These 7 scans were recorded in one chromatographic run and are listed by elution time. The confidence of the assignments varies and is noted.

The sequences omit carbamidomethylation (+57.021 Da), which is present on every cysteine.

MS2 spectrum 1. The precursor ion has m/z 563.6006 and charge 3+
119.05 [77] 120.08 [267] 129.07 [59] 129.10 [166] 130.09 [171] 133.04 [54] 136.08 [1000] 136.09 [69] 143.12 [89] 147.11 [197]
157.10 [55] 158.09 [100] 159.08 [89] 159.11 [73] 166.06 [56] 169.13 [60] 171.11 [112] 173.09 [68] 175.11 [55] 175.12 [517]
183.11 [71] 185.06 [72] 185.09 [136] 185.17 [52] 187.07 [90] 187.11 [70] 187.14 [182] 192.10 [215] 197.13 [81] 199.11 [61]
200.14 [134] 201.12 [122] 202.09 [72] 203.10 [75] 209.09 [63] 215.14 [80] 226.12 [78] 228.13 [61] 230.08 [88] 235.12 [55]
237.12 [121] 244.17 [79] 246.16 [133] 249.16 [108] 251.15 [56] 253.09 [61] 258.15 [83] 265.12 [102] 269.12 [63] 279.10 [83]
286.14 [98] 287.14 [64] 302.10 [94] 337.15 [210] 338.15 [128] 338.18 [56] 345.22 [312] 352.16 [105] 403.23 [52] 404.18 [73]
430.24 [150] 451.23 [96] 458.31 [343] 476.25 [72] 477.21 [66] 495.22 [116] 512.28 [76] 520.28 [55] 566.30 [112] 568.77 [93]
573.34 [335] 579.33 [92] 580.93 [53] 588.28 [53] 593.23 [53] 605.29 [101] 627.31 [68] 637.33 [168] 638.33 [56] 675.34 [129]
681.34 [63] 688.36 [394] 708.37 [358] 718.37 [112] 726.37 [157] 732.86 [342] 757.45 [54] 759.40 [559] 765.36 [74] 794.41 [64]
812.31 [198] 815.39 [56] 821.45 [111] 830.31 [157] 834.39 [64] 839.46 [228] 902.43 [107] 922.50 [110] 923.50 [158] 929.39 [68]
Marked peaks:
759.40 → y7
175.12 → y1
688.36 → y6
458.31 → y4
573.34 → y5
345.22 → y3
337.15 → b3-H2O
812.31 → b8-H2O
830.31 → b8
246.16 → y2
495.22 → b5-H2O
158.09 → y1-NH3
286.14 → int. VAD
302.10 → int. ADD
258.15 → int. SVA
929.39 → b9
209.09 → b2-H2O
199.11 → a2
588.28 → y11²⁺
Call: EPQGTDDSVADDIVAR as its M+1 isotope
Conf.: 99%

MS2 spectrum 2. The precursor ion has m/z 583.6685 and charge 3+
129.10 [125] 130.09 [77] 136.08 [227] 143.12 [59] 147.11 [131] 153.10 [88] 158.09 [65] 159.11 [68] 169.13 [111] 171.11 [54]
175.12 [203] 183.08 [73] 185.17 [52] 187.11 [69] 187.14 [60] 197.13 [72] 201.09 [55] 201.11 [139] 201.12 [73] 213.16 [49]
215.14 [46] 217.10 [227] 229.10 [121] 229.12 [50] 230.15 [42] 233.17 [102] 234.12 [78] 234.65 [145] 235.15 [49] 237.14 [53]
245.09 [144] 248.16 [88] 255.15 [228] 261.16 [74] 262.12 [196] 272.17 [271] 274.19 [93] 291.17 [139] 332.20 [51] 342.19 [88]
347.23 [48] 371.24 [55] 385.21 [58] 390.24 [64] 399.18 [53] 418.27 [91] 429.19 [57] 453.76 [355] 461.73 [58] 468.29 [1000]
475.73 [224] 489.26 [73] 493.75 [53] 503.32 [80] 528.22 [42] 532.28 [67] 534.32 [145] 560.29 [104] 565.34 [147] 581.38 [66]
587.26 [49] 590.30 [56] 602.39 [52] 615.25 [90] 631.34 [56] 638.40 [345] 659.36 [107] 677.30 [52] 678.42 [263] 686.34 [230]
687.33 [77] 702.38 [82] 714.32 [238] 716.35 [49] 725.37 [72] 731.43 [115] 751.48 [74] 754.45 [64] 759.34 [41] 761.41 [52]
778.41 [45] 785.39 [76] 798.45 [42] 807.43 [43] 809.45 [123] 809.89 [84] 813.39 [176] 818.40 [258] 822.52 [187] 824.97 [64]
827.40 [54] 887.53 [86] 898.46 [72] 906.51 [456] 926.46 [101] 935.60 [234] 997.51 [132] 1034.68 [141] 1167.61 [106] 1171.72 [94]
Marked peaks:
468.29 → y4
638.40 → y6
272.17 → y2
714.32 → b6
935.60 → y9
255.15 → y2-NH3
175.12 → y1
822.52 → y8
813.39 → b7
234.65 → y4²⁺
1034.68 → y10
997.51 → b9
1167.61 → b11
751.48 → y7
187.11 → b2
159.11 → a2
581.38 → y5
158.09 → y1-NH3
824.97 → y15²⁺
371.24 → y3
399.18 → int. NFH
235.15 → y4²⁺ isotope
528.22 → int. ENFH
Call: VSENFHVIALGLPVPR as its M+1 isotope
Conf.: 99%

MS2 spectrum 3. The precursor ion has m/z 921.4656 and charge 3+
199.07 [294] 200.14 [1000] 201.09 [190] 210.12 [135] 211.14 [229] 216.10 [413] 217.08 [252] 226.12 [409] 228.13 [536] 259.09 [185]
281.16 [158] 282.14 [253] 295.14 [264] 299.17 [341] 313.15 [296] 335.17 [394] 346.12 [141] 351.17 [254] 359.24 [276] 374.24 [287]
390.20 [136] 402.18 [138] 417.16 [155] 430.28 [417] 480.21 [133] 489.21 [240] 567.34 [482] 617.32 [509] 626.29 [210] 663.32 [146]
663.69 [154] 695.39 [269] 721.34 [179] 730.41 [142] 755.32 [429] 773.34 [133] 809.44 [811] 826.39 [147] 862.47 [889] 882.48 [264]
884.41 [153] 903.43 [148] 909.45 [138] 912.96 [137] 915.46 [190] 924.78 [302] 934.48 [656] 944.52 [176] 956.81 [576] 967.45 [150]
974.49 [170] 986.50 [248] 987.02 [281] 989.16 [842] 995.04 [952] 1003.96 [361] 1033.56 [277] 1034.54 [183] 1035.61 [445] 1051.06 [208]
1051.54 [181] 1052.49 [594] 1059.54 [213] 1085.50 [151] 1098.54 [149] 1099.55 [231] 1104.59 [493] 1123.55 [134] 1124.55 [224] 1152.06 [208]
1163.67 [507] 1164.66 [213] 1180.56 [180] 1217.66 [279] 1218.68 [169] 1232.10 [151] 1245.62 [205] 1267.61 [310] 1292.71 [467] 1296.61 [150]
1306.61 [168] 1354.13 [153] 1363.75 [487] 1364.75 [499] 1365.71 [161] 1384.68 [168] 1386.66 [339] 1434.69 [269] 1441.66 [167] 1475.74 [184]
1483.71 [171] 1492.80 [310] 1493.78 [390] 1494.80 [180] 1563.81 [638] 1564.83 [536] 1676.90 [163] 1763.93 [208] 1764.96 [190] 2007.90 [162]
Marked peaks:
200.14 → a2
995.04 → y18²⁺
809.44 → y7
1563.81 → y14
228.13 → b2
1163.67 → y10
1364.75 → y12 isotope
1363.75 → y12
567.34 → y5
1292.71 → y11
1035.61 → y9
755.32 → b7-H2O
430.28 → y4
299.17 → b3
1267.61 → y23²⁺
1492.80 → y13
313.15 → int. PQS
359.24 → y3
695.39 → y6
295.14 → int. PQS-H2O
882.48 → y16²⁺
282.14 → b3-NH3
986.50 → y18-NH3²⁺
1059.54 → y19²⁺
1051.06 → y19-NH3²⁺
1763.93 → y16
915.46 → prec-NH3³⁺
1475.74 → y13-NH3
1180.56 → b11-H2O
1676.90 → y15
281.16 → b3-H2O
417.16 → int. ASEE
1232.10 → y22²⁺
346.12 → int. SEE
210.12 → b2-H2O
773.34 → b7
Call: QVASEEEPQSLAEAEQLLNQHAAIR as its M+1 isotope
Conf.: 99%

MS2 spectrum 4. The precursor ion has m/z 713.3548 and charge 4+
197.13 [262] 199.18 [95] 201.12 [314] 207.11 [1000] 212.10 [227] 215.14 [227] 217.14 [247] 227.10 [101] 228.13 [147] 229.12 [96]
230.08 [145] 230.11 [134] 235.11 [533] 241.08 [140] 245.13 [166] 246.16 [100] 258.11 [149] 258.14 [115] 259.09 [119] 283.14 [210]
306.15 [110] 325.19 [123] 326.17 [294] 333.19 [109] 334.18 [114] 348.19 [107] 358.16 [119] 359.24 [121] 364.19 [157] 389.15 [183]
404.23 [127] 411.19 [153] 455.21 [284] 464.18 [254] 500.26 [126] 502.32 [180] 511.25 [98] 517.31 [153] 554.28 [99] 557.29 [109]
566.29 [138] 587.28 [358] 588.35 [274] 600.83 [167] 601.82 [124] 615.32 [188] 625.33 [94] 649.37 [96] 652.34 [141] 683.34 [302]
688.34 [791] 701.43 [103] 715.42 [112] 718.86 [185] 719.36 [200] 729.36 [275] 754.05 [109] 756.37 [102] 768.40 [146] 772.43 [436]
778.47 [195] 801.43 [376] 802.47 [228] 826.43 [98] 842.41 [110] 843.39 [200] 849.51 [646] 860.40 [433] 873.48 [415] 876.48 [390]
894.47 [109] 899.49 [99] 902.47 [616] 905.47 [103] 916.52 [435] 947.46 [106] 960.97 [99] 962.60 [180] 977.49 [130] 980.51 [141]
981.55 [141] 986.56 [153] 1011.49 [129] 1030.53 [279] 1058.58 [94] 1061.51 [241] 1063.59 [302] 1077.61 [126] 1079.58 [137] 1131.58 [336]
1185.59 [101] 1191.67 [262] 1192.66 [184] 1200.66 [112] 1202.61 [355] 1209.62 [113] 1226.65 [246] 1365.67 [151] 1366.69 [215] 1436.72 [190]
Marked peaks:
207.11 → y3²⁺
688.34 → y6
902.47 → y8
860.40 → b7
801.43 → y7
587.28 → y5
1202.61 → y11
1131.58 → y10
683.34 → y12²⁺
326.17 → int. PVE
455.21 → int. PVEE
1030.53 → y9
729.36 → b6
217.14 → a2
719.36 → y13²⁺ isotope
1436.72 → y13
615.32 → b5
718.86 → y13²⁺
389.15 → int. MEQ
245.13 → b2
1365.67 → y12
768.40 → y14²⁺
566.29 → y10²⁺
230.11 → y6³⁺
500.26 → y4
601.82 → y11²⁺
358.16 → int. VEE
334.18 → int. VAY
306.15 → int. AYA
557.29 → y10-H2O²⁺
1185.59 → y11-NH3
554.28 → int. PVEEV
Call: IMEQLNMPVEEVAYATQTITSSTHR as its M+1 isotope
Conf.: 99%

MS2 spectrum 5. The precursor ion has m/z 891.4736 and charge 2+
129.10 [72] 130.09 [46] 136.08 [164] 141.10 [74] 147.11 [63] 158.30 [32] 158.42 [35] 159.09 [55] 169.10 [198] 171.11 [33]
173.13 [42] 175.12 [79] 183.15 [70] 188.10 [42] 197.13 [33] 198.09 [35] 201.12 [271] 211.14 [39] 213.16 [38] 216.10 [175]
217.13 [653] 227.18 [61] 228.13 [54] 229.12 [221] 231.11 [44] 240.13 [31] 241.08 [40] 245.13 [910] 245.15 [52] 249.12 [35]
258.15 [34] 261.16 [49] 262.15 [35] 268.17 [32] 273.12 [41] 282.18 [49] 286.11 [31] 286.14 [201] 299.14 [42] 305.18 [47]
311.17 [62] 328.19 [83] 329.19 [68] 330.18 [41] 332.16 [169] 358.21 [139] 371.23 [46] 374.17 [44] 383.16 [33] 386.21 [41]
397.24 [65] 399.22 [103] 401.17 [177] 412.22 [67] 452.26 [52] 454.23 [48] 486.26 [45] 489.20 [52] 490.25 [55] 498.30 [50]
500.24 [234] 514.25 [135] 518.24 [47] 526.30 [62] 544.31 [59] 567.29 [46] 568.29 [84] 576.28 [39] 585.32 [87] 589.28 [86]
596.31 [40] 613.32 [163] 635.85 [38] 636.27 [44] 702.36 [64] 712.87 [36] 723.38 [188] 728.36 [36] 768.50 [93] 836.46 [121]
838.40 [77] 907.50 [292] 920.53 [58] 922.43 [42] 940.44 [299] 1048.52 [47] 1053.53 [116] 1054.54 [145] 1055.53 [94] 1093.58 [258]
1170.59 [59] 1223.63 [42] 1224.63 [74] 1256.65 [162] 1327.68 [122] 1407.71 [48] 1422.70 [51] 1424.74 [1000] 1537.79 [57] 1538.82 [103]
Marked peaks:
1424.74 → y12
245.13 → b2
217.13 → a2
907.50 → y8
201.12 → int. LS
1093.58 → y9
169.10 → int. PA
723.38 → y6
332.16 → int. PAY
136.08 → Imm-Y
1256.65 → y10
358.21 → b3
1327.68 → y11
836.46 → y7
589.28 → int. PAYWA
175.12 → y1
141.10 → int. PA-CO
183.15 → int. LP-CO
329.19 → int. QLS
702.36 → int. PAYWAL
526.30 → b5
311.17 → int. QLS-H2O
159.09 → Imm-W
261.16 → int. FL
282.18 → int. LPA
1407.71 → b12
518.24 → int. PAYW
173.13 → int. LS-CO
211.14 → int. LP
712.87 → y12²⁺
262.15 → y2
171.11 → int. LG
Call: PFLPAYWALGYQLSR
Conf.: 99%

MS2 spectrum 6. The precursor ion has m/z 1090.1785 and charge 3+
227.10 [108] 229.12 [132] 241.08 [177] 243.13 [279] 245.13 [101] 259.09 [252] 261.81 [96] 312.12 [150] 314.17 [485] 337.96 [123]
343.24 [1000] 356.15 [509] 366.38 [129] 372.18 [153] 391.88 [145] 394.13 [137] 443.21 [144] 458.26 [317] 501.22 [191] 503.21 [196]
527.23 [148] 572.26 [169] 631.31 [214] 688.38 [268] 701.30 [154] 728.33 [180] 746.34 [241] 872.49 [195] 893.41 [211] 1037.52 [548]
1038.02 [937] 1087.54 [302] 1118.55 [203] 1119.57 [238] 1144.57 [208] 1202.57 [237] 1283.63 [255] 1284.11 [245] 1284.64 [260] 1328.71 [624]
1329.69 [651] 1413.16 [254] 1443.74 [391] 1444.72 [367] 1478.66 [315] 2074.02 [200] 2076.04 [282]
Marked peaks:
343.24 → y3
1038.02 → y18²⁺ isotope
1328.71 → y12
1037.52 → y18²⁺
356.15 → int. PEE
314.17 → b3
1443.74 → y13
458.26 → y4
688.38 → y6
1283.63 → y22²⁺
746.34 → int. PEEFKD
631.31 → int. PEEFK
1144.57 → y20²⁺
1118.55 → y10
2074.02 → y18
503.21 → int. PEEF
872.49 → y8
501.22 → int. ELEE
572.26 → b5
701.30 → b6
372.18 → int. ELE
443.21 → b4
394.13 → int. YDD
Call: AELEEEYDDVPEEFKDPIMDAIMVDPVK as its M+2 isotope
Conf.: 90%

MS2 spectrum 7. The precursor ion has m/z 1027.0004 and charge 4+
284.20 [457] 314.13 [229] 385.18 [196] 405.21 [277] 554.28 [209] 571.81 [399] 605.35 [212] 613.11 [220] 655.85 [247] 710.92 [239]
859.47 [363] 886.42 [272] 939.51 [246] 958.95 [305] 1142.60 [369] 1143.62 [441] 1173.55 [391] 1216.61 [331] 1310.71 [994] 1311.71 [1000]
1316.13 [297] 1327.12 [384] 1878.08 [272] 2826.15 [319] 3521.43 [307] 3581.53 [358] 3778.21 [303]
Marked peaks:
1311.71 → y11 isotope
1310.71 → y11
284.20 → b3
571.81 → y9²⁺
1142.60 → y9
859.47 → y7
958.95 → y17²⁺
405.21 → y10³⁺
655.85 → y11²⁺
939.51 → b10
314.13 → int. PSE
Call: IIGAPSEASIMQQFDGITQAQMASSDDPAPWSLHSFIR as its M+2 isotope
Conf.: 50%

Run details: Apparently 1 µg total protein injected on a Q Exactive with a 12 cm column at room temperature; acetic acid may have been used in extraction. The digest was prepared with trypsin. Fragmented by HCD.